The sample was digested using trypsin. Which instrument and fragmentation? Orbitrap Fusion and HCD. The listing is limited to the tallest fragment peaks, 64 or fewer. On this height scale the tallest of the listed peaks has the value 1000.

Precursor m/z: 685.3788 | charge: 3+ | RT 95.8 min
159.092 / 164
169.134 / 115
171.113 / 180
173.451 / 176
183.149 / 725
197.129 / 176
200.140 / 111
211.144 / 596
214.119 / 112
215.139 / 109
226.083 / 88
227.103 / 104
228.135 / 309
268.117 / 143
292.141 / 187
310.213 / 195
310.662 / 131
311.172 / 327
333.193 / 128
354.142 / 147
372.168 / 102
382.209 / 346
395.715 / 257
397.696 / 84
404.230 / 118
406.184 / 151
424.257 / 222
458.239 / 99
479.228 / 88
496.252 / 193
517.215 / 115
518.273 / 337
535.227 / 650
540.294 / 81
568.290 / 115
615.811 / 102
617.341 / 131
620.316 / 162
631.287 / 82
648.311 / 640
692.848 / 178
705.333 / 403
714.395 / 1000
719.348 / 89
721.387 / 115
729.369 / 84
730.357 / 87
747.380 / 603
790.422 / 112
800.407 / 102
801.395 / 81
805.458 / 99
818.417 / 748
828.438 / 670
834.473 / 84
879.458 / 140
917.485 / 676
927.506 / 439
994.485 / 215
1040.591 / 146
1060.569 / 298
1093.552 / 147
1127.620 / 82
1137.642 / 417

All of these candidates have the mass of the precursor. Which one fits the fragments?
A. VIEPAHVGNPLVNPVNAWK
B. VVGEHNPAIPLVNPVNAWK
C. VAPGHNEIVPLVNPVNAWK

C; VAPGHNEIVPLVNPVNAWK.

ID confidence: 99%
Annotated peaks: imm W (159.092); b2+ (171.113); int. PGH (292.141); int. IVP (310.213); int. VNP (311.172); y2+ (333.193); int. NAW (372.168); int. PVNA (382.209); y3+ (404.230); int. PGHN (406.184); int. PLVN (424.257); y4+ (518.273); int. PGHNE (535.227); int. PVNAW (568.290); y5+ (617.341); int. PGHNEI (648.311); b7+ (705.333); y6+ (714.395); a8+ (790.422); b8-H2O+ (800.407); b8-NH3+ (801.395); b8+ (818.417); y7+ (828.438); b9+ (917.485); y8+ (927.506); y9+ (1040.591); b11+ (1127.620); y10+ (1137.642)